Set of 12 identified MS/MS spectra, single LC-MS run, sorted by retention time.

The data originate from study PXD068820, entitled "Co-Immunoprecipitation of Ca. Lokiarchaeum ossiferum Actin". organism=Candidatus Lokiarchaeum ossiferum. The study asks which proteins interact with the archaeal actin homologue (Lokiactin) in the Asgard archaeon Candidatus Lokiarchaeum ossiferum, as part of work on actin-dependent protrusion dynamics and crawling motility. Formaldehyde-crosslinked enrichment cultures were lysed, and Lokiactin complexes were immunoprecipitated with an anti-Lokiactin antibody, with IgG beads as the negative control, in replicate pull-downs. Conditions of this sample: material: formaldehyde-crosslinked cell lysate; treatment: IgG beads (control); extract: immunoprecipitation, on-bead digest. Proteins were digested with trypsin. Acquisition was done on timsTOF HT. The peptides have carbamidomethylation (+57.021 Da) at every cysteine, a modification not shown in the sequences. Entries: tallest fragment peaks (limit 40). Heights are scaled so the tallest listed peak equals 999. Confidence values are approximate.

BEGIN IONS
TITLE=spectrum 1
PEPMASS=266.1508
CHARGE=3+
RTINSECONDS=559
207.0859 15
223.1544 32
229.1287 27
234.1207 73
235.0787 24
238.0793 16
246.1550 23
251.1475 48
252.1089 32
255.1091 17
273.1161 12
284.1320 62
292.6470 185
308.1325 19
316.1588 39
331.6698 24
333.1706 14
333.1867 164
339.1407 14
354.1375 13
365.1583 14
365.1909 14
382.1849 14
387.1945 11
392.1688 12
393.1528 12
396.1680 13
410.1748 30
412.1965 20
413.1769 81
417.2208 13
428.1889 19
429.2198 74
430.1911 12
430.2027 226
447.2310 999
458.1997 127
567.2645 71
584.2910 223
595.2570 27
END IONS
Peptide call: VLHNSAR (very strong, 98%)
Matched peaks: 246.1550 (y(2)), 333.1867 (y(3)), 447.2310 (y(4)), 584.2910 (y(5)), 292.6470 (y(5)(2+)), 229.1287 (y(2)-17), 316.1588 (y(3)-17), 429.2198 (y(4)-18), 430.2027 (y(4)-17), 567.2645 (y(5)-17), 284.1320 (y(5)-17(2+)), 223.1544 (internal-LH-28), 251.1475 (internal-LH), 252.1089 (internal-HN), 255.1091 (internal-NSA-18), 273.1161 (internal-NSA), 339.1407 (internal-HNS), 365.1909 (internal-LHN), 410.1748 (internal-HNSA)

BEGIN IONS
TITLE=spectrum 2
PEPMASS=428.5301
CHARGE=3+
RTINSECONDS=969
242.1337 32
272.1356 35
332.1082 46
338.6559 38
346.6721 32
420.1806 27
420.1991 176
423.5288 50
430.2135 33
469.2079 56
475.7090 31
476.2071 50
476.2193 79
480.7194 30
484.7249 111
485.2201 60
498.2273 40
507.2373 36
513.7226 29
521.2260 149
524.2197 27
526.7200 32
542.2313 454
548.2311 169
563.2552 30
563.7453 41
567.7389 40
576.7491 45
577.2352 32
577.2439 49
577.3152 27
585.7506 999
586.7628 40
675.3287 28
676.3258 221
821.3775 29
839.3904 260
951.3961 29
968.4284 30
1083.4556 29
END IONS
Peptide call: LSDEYKRDEE (very strong, 99%)
Matched peaks: 548.2311 (y(4)), 676.3258 (y(5)), 839.3904 (y(6)), 420.1991 (y(6)(2+)), 968.4284 (y(7)), 484.7249 (y(7)(2+)), 1083.4556 (y(8)), 542.2313 (y(8)(2+)), 585.7506 (y(9)(2+)), 821.3775 (y(6)-18), 951.3961 (y(7)-17), 475.7090 (y(7)-18(2+)), 476.2071 (y(7)-17(2+)), 576.7491 (y(9)-18(2+)), 577.2352 (y(9)-17(2+)), 272.1356 (internal-RD), 332.1082 (internal-SDE)

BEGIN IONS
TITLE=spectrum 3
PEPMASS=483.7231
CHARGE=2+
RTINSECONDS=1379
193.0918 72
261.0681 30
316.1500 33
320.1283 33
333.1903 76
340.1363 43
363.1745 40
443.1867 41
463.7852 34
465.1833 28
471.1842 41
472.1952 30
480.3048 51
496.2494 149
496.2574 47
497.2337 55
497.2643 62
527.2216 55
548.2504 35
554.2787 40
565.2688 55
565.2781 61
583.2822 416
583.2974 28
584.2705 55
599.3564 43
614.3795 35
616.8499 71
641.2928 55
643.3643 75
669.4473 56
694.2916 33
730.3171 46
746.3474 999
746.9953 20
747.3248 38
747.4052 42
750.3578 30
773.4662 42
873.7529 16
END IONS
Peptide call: GYYSYGTR (very strong, 98%)
Matched peaks: 333.1903 (y(3)), 496.2494 (y(4)), 583.2822 (y(5)), 746.3474 (y(6)), 471.1842 (b(4)), 565.2688 (y(5)-18)

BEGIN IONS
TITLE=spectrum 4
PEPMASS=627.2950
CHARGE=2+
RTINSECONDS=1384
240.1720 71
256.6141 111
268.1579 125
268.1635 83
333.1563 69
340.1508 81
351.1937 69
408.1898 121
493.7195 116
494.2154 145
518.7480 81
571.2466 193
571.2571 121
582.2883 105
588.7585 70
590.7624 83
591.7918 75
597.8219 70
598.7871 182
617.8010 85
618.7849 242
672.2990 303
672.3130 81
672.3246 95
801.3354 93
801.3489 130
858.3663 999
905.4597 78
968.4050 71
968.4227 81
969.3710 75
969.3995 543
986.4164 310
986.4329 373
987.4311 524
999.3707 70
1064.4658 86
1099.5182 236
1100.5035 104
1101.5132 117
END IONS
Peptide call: GPIQGETYTCK (very strong, 99%)
Matched peaks: 408.1898 (y(3)), 571.2571 (y(4)), 672.2990 (y(5)), 801.3489 (y(6)), 858.3663 (y(7)), 986.4329 (y(8)), 493.7195 (y(8)(2+)), 1099.5182 (y(9)), 598.7871 (y(10)(2+)), 268.1635 (b(3)), 582.2883 (b(6)), 968.4227 (y(8)-18), 969.3995 (y(8)-17), 240.1720 (a(3)), 618.7849 (precursor-17(2+))

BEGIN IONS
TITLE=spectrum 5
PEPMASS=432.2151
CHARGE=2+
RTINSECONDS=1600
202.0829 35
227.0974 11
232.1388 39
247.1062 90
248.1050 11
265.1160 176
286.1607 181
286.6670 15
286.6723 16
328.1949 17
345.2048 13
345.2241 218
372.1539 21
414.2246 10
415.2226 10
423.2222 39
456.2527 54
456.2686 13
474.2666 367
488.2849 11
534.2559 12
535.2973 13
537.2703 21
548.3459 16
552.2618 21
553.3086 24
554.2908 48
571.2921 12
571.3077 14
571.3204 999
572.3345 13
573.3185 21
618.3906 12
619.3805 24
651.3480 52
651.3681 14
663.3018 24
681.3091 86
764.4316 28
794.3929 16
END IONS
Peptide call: EYPELGR (very strong, 99%)
Matched peaks: 232.1388 (y(2)), 345.2241 (y(3)), 474.2666 (y(4)), 571.3204 (y(5)), 286.1607 (y(5)(2+)), 328.1949 (y(3)-17), 456.2527 (y(4)-18), 553.3086 (y(5)-18), 554.2908 (y(5)-17), 372.1539 (b(3)-18), 265.1160 (a(2))

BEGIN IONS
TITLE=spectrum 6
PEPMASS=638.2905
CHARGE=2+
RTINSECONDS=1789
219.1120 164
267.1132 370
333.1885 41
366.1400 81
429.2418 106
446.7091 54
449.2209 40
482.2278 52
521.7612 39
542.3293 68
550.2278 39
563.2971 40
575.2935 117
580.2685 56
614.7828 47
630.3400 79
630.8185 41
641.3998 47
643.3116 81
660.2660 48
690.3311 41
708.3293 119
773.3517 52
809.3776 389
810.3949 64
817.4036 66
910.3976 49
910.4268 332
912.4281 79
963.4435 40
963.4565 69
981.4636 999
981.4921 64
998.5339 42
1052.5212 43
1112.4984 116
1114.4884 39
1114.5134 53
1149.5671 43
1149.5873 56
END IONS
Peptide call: YMATTQFEER (very strong, 99%)
Matched peaks: 580.2685 (y(4)), 708.3293 (y(5)), 809.3776 (y(6)), 910.4268 (y(7)), 981.4636 (y(8)), 1112.4984 (y(9)), 446.7091 (y(7)-18(2+)), 963.4565 (y(8)-18), 482.2278 (y(8)-18(2+)), 550.2278 (b(5)-18), 267.1132 (a(2))

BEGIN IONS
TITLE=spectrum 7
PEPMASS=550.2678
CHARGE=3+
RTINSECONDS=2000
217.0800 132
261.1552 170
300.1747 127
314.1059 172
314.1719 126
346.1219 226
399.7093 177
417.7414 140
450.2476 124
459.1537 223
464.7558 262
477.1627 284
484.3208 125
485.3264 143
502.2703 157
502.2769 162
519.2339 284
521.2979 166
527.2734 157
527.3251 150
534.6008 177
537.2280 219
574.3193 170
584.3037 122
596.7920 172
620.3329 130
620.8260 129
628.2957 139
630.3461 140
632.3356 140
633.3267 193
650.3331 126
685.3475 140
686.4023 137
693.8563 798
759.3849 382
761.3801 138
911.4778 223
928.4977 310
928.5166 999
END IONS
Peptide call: MMESEIPAKIEENK (very strong, 99%)
Matched peaks: 261.1552 (y(2)), 519.2339 (y(4)), 632.3356 (y(5)), 928.5166 (y(8)), 464.7558 (y(8)(2+)), 521.2979 (y(9)(2+)), 693.8563 (y(12)(2+)), 759.3849 (y(13)(2+)), 911.4778 (y(8)-17), 620.3329 (y(11)-18(2+)), 620.8260 (y(11)-17(2+)), 685.3475 (y(12)-17(2+)), 217.0800 (internal-ES), 346.1219 (internal-ESE), 477.1627 (internal-MESE)

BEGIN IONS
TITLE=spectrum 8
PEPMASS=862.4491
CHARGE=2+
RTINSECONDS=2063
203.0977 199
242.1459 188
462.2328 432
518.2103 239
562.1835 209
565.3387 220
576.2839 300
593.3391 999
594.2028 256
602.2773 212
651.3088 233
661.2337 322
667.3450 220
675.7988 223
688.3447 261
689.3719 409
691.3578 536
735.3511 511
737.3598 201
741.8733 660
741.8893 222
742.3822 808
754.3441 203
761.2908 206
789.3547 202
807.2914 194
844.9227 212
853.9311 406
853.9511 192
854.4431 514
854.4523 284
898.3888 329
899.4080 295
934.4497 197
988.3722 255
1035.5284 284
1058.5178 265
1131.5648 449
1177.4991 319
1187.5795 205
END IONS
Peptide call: IQTHIQANEIQICR (strong, 90%)
Matched peaks: 576.2839 (y(4)), 689.3719 (y(5)), 1131.5648 (y(9)), 691.3578 (y(11)(2+)), 741.8733 (y(12)(2+)), 242.1459 (b(2)), 593.3391 (b(5)), 1035.5284 (b(9)), 853.9311 (precursor-17(2+))

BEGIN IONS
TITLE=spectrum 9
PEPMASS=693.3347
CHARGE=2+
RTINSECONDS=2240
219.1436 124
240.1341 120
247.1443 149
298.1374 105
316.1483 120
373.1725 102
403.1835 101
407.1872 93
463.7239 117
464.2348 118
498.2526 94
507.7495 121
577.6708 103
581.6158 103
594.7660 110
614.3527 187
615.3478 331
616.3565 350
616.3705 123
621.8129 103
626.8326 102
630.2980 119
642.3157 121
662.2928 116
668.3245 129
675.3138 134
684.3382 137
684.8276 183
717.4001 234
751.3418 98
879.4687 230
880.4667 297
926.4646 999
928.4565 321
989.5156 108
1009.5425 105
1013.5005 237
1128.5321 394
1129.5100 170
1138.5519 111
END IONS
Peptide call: GSIDSPSLTYSMK (strong, 90%)
Matched peaks: 926.4646 (y(8)), 1013.5005 (y(9)), 1128.5321 (y(10)), 373.1725 (b(4)), 498.2526 (y(9)-18(2+)), 240.1341 (b(3)-18), 684.3382 (precursor-18(2+)), 684.8276 (precursor-17(2+)), 298.1374 (internal-SID-18), 316.1483 (internal-SID), 403.1835 (internal-SIDS)

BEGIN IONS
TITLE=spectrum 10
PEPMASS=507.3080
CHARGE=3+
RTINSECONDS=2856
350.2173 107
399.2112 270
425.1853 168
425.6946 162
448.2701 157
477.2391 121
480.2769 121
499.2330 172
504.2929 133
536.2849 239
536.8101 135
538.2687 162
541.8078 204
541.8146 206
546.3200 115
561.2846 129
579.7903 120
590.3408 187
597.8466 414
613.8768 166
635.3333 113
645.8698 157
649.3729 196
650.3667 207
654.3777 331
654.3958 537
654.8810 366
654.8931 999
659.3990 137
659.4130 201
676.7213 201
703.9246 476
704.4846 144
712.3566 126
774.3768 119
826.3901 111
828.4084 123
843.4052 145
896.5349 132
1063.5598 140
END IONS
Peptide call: LVLLGEHVLITNAK (strong, 90%)
Matched peaks: 546.3200 (y(5)), 659.4130 (y(6)), 448.2701 (y(8)(2+)), 597.8466 (y(11)(2+)), 654.3958 (y(12)(2+)), 703.9246 (y(13)(2+)), 645.8698 (y(12)-17(2+)), 350.2173 (internal-HVL)

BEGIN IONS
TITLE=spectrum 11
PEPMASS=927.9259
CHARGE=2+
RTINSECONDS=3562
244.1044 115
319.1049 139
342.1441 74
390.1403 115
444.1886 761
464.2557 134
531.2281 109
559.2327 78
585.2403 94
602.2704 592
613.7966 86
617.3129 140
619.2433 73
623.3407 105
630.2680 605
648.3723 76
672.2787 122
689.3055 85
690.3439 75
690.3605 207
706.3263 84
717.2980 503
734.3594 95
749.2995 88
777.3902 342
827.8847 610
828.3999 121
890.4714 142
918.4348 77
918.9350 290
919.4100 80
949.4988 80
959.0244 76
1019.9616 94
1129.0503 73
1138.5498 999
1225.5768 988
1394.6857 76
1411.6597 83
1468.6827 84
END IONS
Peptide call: AEWGWSPDYDLASMVK (strong, 90%)
Matched peaks: 464.2557 (y(4)), 648.3723 (y(6)), 1138.5498 (y(10)), 1225.5768 (y(11)), 1411.6597 (y(12)), 706.3263 (y(12)(2+)), 1468.6827 (y(13)), 827.8847 (y(14)(2+)), 444.1886 (b(4)), 630.2680 (b(5)), 717.2980 (b(6)), 602.2704 (a(5)), 689.3055 (a(6)), 919.4100 (precursor-17(2+)), 559.2327 (internal-EWGW)

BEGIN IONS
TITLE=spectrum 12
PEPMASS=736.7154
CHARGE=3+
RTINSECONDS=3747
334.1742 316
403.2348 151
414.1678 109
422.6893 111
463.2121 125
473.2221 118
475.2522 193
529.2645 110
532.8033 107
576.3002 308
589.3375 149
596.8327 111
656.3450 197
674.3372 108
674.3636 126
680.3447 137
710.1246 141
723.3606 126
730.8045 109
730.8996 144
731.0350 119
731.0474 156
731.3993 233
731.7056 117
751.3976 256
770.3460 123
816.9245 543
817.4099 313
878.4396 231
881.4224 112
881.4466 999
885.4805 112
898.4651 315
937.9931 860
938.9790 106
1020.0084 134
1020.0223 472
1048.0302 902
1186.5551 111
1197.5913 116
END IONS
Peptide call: IGYLEGDLHQLAFYIAQEK (very strong, 99%)
Matched peaks: 475.2522 (y(4)), 751.3976 (y(6)), 898.4651 (y(7)), 674.3636 (y(11)(2+)), 730.8996 (y(12)(2+)), 816.9245 (y(14)(2+)), 881.4466 (y(15)(2+)), 937.9931 (y(16)(2+)), 1048.0302 (y(18)(2+)), 334.1742 (b(3)), 576.3002 (b(5)), 596.8327 (y(10)-18(2+)), 731.0350 (precursor-17(3+)), 731.3993 (y(12)(2+) iso1)